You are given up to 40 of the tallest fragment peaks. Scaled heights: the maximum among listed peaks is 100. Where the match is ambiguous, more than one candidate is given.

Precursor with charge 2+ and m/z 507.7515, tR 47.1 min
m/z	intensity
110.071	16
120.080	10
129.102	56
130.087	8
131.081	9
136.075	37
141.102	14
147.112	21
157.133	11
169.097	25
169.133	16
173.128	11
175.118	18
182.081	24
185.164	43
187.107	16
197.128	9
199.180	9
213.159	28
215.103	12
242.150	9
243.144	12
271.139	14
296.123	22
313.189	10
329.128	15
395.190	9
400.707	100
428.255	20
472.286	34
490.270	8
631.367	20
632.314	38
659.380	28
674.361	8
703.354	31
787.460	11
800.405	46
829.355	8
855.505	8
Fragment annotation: 175.118 = y1; 187.107 = a2; 215.103 = b2; 329.128 = internal PAC(+57.02); 400.707 = y7(2+); 472.286 = y4; 632.314 = y5; 703.354 = y6; 800.405 = y7
Best match: VDPAC(+57.02)PLSR (99%)
PTMs: carbamidomethylation on C5; Molecular formula: C42H71N13O14S; Intensity explained: 37%; Bonds covered: 5 of 8; Protein match: Poly [ADP-ribose] polymerase (Parp3, G3H896); Location: 46-54; Species: Cricetulus griseus; Observed mass: 1013.488 Da; Residues whose order the peaks leave open: V1-D2, P6-S8

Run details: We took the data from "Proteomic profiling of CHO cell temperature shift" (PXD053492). The specimen is from Cricetulus griseus. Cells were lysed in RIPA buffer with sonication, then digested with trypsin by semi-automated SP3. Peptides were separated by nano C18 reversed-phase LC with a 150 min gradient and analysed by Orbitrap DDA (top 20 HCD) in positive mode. Sample details: strain: CHO-K1 (monoclonal antibody producing); material: cells; medium: SFM-II; treatment: temperature shift to 31 °C. Proteolysis was carried out with trypsin. Instrument and fragmentation method: Orbitrap Eclipse, HCD.